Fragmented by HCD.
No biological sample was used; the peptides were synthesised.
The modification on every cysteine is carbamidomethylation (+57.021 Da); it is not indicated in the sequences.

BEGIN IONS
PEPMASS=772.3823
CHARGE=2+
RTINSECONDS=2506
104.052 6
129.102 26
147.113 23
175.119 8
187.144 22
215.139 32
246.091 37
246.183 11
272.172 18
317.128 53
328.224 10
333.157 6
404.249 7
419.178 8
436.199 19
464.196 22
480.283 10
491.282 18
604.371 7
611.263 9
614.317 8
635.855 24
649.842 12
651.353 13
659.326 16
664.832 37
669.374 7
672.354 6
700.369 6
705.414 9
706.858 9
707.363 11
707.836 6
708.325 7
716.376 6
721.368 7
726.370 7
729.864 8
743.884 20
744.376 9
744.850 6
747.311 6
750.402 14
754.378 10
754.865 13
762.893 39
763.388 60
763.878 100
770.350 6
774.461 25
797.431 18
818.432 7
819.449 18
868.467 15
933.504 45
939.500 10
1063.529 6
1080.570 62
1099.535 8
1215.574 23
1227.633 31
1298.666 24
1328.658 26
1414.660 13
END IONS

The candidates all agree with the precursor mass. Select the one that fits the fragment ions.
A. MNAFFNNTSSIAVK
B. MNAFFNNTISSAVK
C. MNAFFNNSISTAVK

B = MNAFFNNTISSAVK.

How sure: 0.99
Fragment annotation:
- immonium M, 104.052
- y1-H2O, 129.102
- y1, 147.113
- internal TI-CO, 187.144
- internal TI, 215.139
- b2, 246.091
- y2, 246.183
- b3, 317.128
- internal NAF, 333.157
- y4, 404.249
- a4, 436.199
- b4, 464.196
- y5, 491.282
- y6, 604.371
- b5, 611.263
- y11^2+, 614.317
- y12^2+, 649.842
- y7, 705.414
- y13^2+, 706.858
- y13^2+ iso1, 707.363
- prec-H2O^2+, 763.388
- prec-NH3^2+, 763.878
- y8, 819.449
- y9, 933.504
- y10-NH3, 1063.529
- y10, 1080.570
- y11, 1227.633
- y12, 1298.666